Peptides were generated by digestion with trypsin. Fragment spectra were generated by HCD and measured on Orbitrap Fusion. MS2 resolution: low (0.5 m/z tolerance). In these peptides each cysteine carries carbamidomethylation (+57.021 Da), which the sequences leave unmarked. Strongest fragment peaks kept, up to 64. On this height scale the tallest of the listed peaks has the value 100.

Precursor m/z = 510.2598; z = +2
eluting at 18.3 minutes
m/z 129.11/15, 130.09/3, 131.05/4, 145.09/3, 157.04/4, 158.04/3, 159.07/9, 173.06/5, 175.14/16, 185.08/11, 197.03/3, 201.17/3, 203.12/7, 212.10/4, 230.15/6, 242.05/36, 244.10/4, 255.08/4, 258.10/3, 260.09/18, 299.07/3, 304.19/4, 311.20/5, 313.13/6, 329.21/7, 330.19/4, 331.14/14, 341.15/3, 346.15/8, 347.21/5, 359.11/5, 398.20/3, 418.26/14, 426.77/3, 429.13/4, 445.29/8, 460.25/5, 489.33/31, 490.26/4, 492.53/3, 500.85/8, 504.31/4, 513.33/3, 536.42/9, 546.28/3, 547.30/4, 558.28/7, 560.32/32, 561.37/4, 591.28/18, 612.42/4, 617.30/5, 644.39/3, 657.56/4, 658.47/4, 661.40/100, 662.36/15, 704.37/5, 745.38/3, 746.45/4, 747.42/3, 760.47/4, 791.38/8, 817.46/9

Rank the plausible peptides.
DSGVTAAATAR (confidence 99%)

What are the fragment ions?
175.14 [y1], 185.08 [b2-H2O], 203.12 [b2], 242.05 [b3-H2O], 260.09 [b3], 329.21 [y3-H2O], 331.14 [a4], 341.15 [b4-H2O], 347.21 [y3], 359.11 [b4], 418.26 [y4], 460.25 [b5], 489.33 [y5], 490.26 [y5 M+1], 513.33 [b6-H2O], 560.32 [y6], 561.37 [y6 M+1], 644.39 [y7-NH3], 661.40 [y7], 662.36 [y7 M+1], 760.47 [y8], 817.46 [y9]